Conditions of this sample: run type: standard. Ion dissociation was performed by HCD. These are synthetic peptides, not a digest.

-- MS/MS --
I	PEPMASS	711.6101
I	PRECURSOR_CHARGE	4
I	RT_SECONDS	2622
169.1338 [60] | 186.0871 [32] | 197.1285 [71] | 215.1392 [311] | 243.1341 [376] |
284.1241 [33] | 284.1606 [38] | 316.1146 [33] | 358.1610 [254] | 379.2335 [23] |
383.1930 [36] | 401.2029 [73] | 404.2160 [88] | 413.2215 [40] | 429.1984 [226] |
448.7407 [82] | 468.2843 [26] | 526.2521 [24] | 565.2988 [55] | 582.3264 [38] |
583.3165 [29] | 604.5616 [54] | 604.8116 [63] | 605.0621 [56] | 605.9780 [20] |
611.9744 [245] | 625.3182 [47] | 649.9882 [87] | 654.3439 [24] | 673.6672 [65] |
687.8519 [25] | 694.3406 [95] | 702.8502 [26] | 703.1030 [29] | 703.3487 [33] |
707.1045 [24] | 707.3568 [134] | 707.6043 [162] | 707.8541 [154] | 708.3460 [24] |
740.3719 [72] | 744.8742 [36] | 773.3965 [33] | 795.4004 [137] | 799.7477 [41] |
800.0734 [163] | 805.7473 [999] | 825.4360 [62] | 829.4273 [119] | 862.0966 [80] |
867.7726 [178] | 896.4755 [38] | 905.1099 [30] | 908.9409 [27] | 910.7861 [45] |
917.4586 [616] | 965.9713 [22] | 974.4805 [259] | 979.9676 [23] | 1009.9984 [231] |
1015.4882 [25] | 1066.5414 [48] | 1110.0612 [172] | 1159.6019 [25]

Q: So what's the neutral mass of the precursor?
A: Neutral mass: 2842.411 Da; formula: (m/z − 1.00728) × 4.

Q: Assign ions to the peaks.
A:
687.8519 y11(2+)
744.8742 y12(2+)
795.4004 y13(2+)
917.4586 y15(2+)
611.9744 y15(3+)
974.4805 y16(2+)
649.9882 y16(3+)
1009.9984 y17(2+)
673.6672 y17(3+)
1066.5414 y18(2+)
1110.0612 y19(2+)
740.3719 y19(3+)
1159.6019 y20(2+)
773.3965 y20(3+)
805.7473 y21(3+)
829.4273 y22(3+)
867.7726 y23(3+)
910.7861 y24(3+)
243.1341 b2
358.1610 b3
429.1984 b4
526.2521 b5
625.3182 b6
825.4360 b8
896.4755 b9
908.9409 y15-NH3(2+)
965.9713 y16-NH3(2+)
694.3406 b7-H2O
215.1392 a2
401.2029 a4
707.1045 precursor-H2O(4+)
707.3568 precursor-NH3(4+)
169.1338 internal PV-CO
186.0871 internal AN
197.1285 internal PV
284.1241 internal DAP
284.1606 internal PVS
316.1146 internal EDA
383.1930 internal DAPV
468.2843 internal PVSIA
582.3264 internal PVSIAN
707.6043 precursor-NH3(4+) M+1
707.8541 precursor-NH3(4+) M+2

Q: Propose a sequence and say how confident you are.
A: {"LEDAPVSIANPFTNGHQEKC(cam)SFLLR": "99%"}

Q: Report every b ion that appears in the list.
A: b2, b3, b4, b5, b6, b8 and b9.

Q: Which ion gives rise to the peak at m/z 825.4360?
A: Ion: b8. m/z: 825.4360. Corresponds to the first 8 residues (LEDAPVSI), charge 1+.

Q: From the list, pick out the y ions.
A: y11, y12, y13, y15, y16, y17, y18, y19, y20, y21, y22, y23 and y24.